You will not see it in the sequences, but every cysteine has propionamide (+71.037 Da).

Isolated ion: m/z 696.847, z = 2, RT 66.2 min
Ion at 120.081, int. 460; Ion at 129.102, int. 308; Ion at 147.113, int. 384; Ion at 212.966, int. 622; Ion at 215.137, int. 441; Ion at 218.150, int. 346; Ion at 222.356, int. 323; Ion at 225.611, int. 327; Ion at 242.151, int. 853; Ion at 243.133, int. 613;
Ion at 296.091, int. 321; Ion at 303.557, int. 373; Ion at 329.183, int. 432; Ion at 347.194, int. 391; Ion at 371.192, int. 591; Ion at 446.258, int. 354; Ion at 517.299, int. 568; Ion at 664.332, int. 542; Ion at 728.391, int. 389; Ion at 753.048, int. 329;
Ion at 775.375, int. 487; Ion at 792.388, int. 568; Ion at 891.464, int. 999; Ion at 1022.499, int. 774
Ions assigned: 147.113 (y1+), 218.150 (y2+), 347.194 (y3+), 446.258 (y4+), 517.299 (y5+), 664.332 (y6+), 792.388 (y7+), 891.464 (y8+), 1022.499 (y9+), 242.151 (b3+), 371.192 (b4+), 129.102 (y1-H2O+), 329.183 (y3-H2O+), 728.391 (y7-CH4SO+), 775.375 (y7-NH3+), 215.137 (int. LE-CO), 243.133 (int. LE)
Likeliest peptide: GALEMVQM(+15.99)AVEAK [almost certain, 99%]
Modified residues: oxidation on M8 | Theoretical neutral mass: 1391.6789 Da | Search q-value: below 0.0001 | From protein: Trafficking protein particle complex subunit 3 (TRAPPC3, A0AAA9RZV4) | Species: Bos taurus | Residues the ladder does not order: G1-L3

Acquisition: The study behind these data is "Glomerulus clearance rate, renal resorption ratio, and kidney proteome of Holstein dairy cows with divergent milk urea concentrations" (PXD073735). Source species: Bos taurus. The sample: strain: German Holstein; material: kidney cortex and medulla; medium: total mixed ration, 15% crude protein. The protease here was trypsin. MS/MS acquired on Q Exactive HF.